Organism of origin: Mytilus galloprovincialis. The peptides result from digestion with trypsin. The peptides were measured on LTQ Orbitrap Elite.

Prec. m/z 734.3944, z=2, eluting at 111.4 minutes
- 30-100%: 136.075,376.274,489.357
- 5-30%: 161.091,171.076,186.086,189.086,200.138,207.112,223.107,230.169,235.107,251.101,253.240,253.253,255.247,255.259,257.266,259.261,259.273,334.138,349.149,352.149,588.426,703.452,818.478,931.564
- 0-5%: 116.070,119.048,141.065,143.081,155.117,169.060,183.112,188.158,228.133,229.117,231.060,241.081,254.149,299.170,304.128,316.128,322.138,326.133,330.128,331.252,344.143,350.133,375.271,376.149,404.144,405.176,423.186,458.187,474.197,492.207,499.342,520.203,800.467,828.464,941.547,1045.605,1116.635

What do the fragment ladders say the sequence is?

With m/z 734.3944 and charge 2+, the precursor has a neutral mass of 1466.774 Da.

y ions read from the C-terminal end; the starting point is water plus a proton (19.018):
y1 376.274: +357.256 = K(+229.16)
y2 489.357: +113.083 = L/I
y3 588.426: +99.069 = V
y4 703.452: +115.026 = D
y5 818.478: +115.026 = D
y6 931.564: +113.086 = L/I
y7 1045.605: +114.041 = N
y8 1116.635: +71.030 = A
How far from the last y ion to MH+? 351.15 = residues not identified by this step

Beginning at a proton (1.007), read the b ions from the N-terminus:
b2 189.086: +188.079 = possibly G + M, or S + T
b3 352.149: +163.063 = Y
b4 423.186: +71.037 = A

What the steps support is <188.079>YANLDDVLK[TMT6plex]; they leave the rest open. Each L may be isoleucine.

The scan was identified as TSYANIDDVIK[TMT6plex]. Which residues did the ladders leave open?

188.079 Da is TS, whose residues add up to 188.080.
The peptide's calculated mass is 1466.782 Da.

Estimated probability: 0.99
Peak labels:
Y immonium 136.08
a2 161.09
b2-18 171.08
int(AN) 186.09
b2 189.09
int(NI-28) 200.14
int(YA-28) 207.11
int(SY-28) 223.11
int(NI) 228.13
int(ID) 229.12
whole tag 230.17
int(DD) 231.06
int(YA) 235.11
int(SY) 251.10
int(ANI) 299.17
int(SYA-18) 304.13
int(SYA) 322.14
int(DDV) 330.13
b3-18 334.14
int(IDD) 344.14
int(YAN) 349.15
b3 352.15
y1 376.27
b4-18 405.18
b4 423.19
int(NIDD) 458.19
y2 489.36
b5-17 520.20
y3 588.43
y4 703.45
y5-18 800.47
y5 818.48
y6 931.56
y7 1045.61
y8 1116.64